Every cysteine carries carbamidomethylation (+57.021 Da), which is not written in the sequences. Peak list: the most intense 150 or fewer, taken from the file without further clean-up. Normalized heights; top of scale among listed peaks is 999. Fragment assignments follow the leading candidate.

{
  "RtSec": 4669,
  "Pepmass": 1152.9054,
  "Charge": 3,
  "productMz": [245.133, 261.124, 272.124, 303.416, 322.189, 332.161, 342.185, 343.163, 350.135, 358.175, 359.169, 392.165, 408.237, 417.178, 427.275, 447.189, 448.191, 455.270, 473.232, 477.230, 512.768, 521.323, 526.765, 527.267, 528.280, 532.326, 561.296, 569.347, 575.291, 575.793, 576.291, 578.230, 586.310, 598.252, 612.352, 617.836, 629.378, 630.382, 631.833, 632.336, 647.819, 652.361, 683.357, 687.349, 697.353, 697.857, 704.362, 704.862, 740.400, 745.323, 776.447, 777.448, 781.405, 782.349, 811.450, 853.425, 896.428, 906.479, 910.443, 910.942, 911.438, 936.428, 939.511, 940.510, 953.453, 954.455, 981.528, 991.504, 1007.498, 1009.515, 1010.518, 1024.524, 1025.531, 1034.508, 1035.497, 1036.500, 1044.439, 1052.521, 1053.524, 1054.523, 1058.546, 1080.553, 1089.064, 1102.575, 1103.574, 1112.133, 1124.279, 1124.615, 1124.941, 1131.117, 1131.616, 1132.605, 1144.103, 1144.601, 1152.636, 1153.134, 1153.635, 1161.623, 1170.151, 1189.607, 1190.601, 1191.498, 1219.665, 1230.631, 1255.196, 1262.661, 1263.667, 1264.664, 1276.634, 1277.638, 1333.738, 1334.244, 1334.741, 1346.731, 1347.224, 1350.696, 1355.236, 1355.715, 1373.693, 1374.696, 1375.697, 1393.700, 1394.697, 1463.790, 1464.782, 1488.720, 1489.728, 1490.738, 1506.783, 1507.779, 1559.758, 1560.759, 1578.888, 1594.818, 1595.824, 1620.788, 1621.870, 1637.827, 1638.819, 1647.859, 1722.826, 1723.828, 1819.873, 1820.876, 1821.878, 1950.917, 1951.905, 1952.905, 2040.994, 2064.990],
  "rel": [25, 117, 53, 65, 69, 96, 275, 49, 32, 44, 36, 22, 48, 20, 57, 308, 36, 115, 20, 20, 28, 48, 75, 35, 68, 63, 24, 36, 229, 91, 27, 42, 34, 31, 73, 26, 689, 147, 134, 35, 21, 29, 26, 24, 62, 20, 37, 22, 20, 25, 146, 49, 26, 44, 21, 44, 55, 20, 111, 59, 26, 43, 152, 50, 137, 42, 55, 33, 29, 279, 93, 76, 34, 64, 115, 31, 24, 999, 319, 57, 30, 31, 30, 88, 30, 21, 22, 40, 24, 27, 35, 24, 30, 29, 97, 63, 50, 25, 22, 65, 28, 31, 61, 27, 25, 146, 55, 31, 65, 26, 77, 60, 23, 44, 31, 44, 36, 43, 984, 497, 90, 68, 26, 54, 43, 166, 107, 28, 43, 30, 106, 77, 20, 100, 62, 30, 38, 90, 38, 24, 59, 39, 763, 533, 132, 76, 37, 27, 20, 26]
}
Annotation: 322.189: y2 +FR; 532.326: y4 +PI; 629.378: y5 +P; 776.447: y6 +F; 939.511: y7 +Y; 1102.575: y8 +Y; 1189.607: y9 +S; 1276.634: y10 +S; 1373.693: y11 +P; 687.349: y11 2+; 1488.720: y12 +D; 1559.758: y13 +A; 1722.826: y14 +Y; 1819.873: y15 +P; 910.443: y15 2+; 1950.917: y16 +M; 408.237: b3 +K(+43.01)VH; 521.323: b4 +I; 652.361: b5 +M; 781.405: b6 +E; 896.428: b7 +D; 953.453: b8 +G; 477.230: b8 2+; 1052.521: b9 +V; 526.765: b9 2+; 575.291: b10 2+ +P; 1262.661: b11 +I; 631.833: b11 2+; 1393.700: b12 +M; 697.353: b12 2+; 1506.783: b13 +L; 1637.827: b14 +M; 612.352: y5-NH3; 936.428: b8-NH3; 1034.508: b9-H2O; 1035.497: b9-NH3; 1620.788: b14-NH3; 1024.524: a9; 245.133: internal IM; 261.124: internal PY; 272.124: internal DGV; 332.161: internal PYA; 342.185: internal PIM; 350.135: internal YAD; 392.165: internal MPY; 447.189: internal PYAD; 455.270: internal PIML; 586.310: internal PIMLM; 598.252: internal PSSYY; 745.323: internal PSSYYF; 448.191: internal PYAD 13C; 527.267: b9 2+ 13C; 575.793: b10 2+ 13C; 576.291: b10 2+ 13C2; 630.382: y5 13C; 632.336: b11 2+ 13C; 697.857: b12 2+ 13C; 777.448: y6 13C; 910.942: y15 2+ 13C; 911.438: y15 2+ 13C2; 940.510: y7 13C; 954.455: b8 13C; 1025.531: a9 13C; 1036.500: b9-NH3 13C; 1053.524: b9 13C; 1054.523: b9 13C2; 1103.574: y8 13C; 1190.601: y9 13C; 1263.667: b11 13C; 1264.664: b11 13C2; 1277.638: y10 13C; 1374.696: y11 13C; 1375.697: y11 13C2; 1394.697: b12 13C; 1489.728: y12 13C; 1490.738: y12 13C2; 1507.779: b13 13C; 1560.759: y13 13C; 1638.819: b14 13C; 1723.828: y14 13C; 1820.876: y15 13C; 1821.878: y15 13C2; 1951.905: y16 13C; 1952.905: y16 13C2
Ranked matches:
  K(+43.01)VHIMEDGVPIMLMPYADPSSYYFPPIFR	85%
  other	15%
Modifications: carbamylation on K1
Mass error: +5.4 ppm
Explained intensity: 79%
Bond coverage: 24 of 28
Organism: Candidatus Nitrospira
Precursor neutral mass: 3455.694 Da
Residues whose order the peaks leave open: K1-H3, P26-I27, F28-R29

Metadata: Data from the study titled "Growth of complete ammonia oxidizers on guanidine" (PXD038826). Biological source: Candidatus Nitrospira inopinata. Enzyme used for proteolysis: trypsin. Precursors were fragmented using HCD; instrument: Q Exactive HF.